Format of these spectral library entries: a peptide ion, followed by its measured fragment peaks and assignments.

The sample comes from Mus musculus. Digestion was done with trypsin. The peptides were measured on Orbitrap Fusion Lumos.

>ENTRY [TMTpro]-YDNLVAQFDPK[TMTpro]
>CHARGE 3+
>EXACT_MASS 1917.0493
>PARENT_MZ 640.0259
peak	m/z	INTENSITY	Annotation
1	100.349	14
2	110.072	27
3	120.081	35	imm(F)
4	159.093	29
5	175.120	19
6	230.171	29
7	274.690	18	y2++
8	289.164	17
9	305.214	19	cleaved tag
10	404.288	19
11	451.323	45	y1
12	548.374	88	y2
13	583.308	17	b2
14	697.355	100	b3
15	782.435	25
16	792.558	16
17	810.443	76	b4
18	811.435	22
19	1122.650	16
20	1123.642	28
21	1750.379	18
Assignment confidence: confident, 99%

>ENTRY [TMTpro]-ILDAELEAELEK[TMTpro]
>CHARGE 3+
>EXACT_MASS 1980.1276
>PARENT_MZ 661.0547
peak	m/z	INTENSITY	Annotation
1	102.056	28	imm(E)
2	110.072	14
3	120.081	13
4	141.103	7
5	159.091	9
6	175.121	7
7	201.088	15	int(AE)
8	230.171	12
9	232.120	7
10	243.135	17	int(EL)
11	292.951	7
12	294.855	7
13	305.217	14	cleaved tag
14	418.303	18	b1
15	451.323	57	y1
16	463.316	7
17	475.319	11
18	480.296	9
19	531.389	13	b2
20	560.373	9
21	580.363	38	y2
22	646.411	42	b3
23	693.453	16	y3
24	717.447	29	b4
25	761.417	17
26	775.399	16
27	776.400	24
28	809.908	8
29	822.507	11	y4
30	846.492	100	b5
31	875.513	9	y5-H2O
32	906.439	8
33	959.588	13	b6
34	960.561	10
Assignment confidence: confident, 99%

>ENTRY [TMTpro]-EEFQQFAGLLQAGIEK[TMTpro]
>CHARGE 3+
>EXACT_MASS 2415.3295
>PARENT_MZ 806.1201
peak	m/z	INTENSITY	Annotation
1	101.071	32	imm(Q)
2	120.081	99	imm(F)
3	143.118	8
4	200.105	10	int(QA)
5	219.114	7	int(FA)
6	230.171	15
7	240.098	9
8	242.151	24	int(LQ)
9	248.141	5	int(FQ-CO)
10	257.125	15	int(QQ)
11	276.135	27	int(FQ)
12	305.217	11	cleaved tag
13	325.188	7
14	347.175	6	int(QFA)
15	353.185	5
16	355.689	26
17	364.203	11
18	387.168	10
19	388.290	7
20	404.193	7	int(FQQ)
21	419.720	38
22	428.233	16
23	434.256	15	b1
24	451.322	54	y1
25	466.284	6	y6-H2O++
26	475.240	6
27	483.249	5
28	483.748	68
29	534.772	7
30	548.275	6
31	557.284	56
32	562.369	9
33	563.302	77	b2
34	580.365	82	y2
35	592.802	19
36	621.312	13
37	622.301	13
38	682.376	9	a3
39	692.364	5	b3-H2O
40	693.338	11
41	693.470	16
42	709.373	6
43	710.371	80	b3
44	727.398	5
45	749.469	5
46	750.471	72	y4
47	810.438	10	a4
48	820.435	5
49	821.510	44	y5
50	837.422	7
51	838.430	89	b4
52	855.457	9
53	932.543	12	y6-NH3
54	938.498	9	a5
55	948.476	7	b5-H2O
56	949.586	13
57	965.490	6
58	966.489	100	b5
59	1062.655	6	y7
60	1085.577	8
61	1113.559	22	b6
62	1184.591	19	b7
63	1241.616	44	b8
64	1354.698	12	b9
Assignment confidence: confident, 99%